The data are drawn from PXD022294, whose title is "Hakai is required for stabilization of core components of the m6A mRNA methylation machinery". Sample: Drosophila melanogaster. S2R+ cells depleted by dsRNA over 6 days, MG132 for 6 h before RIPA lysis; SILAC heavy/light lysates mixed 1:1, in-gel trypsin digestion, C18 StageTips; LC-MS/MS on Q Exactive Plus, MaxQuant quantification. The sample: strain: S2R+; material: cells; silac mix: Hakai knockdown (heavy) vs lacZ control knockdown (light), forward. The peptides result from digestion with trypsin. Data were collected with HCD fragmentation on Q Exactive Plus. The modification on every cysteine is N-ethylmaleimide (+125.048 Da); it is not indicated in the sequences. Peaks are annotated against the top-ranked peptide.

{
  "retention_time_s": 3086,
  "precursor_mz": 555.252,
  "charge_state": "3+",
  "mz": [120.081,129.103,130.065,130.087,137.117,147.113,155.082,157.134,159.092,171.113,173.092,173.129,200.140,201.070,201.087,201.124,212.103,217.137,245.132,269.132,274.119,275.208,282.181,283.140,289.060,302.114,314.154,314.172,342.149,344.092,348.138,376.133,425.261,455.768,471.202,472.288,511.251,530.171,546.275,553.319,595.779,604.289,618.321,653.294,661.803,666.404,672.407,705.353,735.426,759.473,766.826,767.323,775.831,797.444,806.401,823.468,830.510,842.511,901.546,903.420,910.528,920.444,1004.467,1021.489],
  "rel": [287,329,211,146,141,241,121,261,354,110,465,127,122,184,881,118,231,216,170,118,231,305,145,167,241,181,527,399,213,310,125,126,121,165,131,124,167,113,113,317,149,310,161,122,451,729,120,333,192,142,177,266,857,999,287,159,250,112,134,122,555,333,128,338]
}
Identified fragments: 147.11 -> y1, 275.21 -> y2, 618.32 -> y5, 705.35 -> y6, 806.40 -> y7, 920.44 -> y8, 1021.49 -> y9, 511.25 -> y9²⁺, 604.29 -> y10²⁺, 661.80 -> y11²⁺, 775.83 -> y12²⁺, 342.15 -> b2, 129.10 -> y1-H2O, 130.09 -> y1-NH3, 903.42 -> y8-NH3, 1004.47 -> y9-NH3, 595.78 -> y10-NH3²⁺, 653.29 -> y11-NH3²⁺, 766.83 -> y12-H2O²⁺, 767.32 -> y12-NH3²⁺, 314.15 -> a2, 530.17 -> int(CDW), 159.09 -> Imm-W
Candidates, best first:
  ICDWTNTSNNDKK [high]
Calculated monoisotopic mass: 1662.7308 Da | Explained intensity: 39% | Bond coverage: 10 of 12 | Protein: Eukaryotic translation initiation factor 3 subunit D-1 (eIF3d1, Q9VCK0) | Neutral mass: 1662.734 Da | Stretches of unproven order: N9-D11